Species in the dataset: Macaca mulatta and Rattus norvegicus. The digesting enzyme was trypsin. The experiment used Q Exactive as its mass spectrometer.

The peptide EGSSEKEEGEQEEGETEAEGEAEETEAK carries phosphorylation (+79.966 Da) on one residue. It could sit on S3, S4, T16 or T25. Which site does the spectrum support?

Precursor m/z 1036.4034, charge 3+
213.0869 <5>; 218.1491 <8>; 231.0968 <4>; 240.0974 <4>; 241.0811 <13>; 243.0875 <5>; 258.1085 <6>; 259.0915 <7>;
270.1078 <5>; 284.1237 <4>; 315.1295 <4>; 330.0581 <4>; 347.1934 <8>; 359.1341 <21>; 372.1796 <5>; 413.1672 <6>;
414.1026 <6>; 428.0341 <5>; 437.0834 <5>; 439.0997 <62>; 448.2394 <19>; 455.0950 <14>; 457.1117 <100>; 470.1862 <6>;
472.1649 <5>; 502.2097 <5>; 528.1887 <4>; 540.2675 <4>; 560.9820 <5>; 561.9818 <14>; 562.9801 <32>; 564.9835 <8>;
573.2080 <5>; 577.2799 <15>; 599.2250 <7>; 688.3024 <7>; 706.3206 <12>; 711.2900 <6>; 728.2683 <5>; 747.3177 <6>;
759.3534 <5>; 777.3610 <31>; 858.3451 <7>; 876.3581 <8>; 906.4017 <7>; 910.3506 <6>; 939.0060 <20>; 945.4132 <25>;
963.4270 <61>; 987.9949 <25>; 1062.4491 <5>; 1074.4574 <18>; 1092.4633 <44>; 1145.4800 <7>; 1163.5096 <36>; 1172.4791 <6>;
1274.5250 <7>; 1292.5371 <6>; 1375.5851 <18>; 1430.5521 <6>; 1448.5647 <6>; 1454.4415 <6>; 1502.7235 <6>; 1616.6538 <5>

Localized to T16: EGSSEKEEGEQEEGET(ph)EAEGEAEETEAK. Looking at y(9) at 963.4270, y(10) at 1092.4633 and y(11) at 1163.5096, the match is with T16, not with T25. Supporting ion data: b(7) at 747.3177, b(8) at 876.3581 and b(13) at 1448.5647. Fit: T16, not S4. Ion evidence (b(7) at 747.3177, b(8) at 876.3581 and b(13) at 1448.5647) fits T16, not S3.

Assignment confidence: 0.95
Fragment ions: {"int. ET-18": 213.0869, "y(2)": 218.1491, "int. ET": 231.0968, "int. EQ-18": 240.0974, "int. EE-18": 241.0811, "int. EQ": 258.1085, "int. EE": 259.0915, "int. GEQ": 315.1295, "y(3)": 347.1934, "y(4)": 448.2394, "b(5)-18": 472.1649, "y(5)": 577.2799, "y(6)-18": 688.3024, "y(6)": 706.3206, "y(13)-18^2": 728.2683, "b(7)": 747.3177, "y(7)-18": 759.3534, "y(7)": 777.3610, "b(8)-18": 858.3451, "b(8)": 876.3581, "y(8)": 906.4017, "y(9)-18": 945.4132, "y(9)": 963.4270, "y(10)-18": 1074.4574, "y(10)": 1092.4633, "y(11)-18": 1145.4800, "y(11)": 1163.5096, "b(11)-18": 1172.4791, "y(12)-18": 1274.5250, "y(12)": 1292.5371, "y(13)-98": 1375.5851, "b(13)-18": 1430.5521, "b(13)": 1448.5647}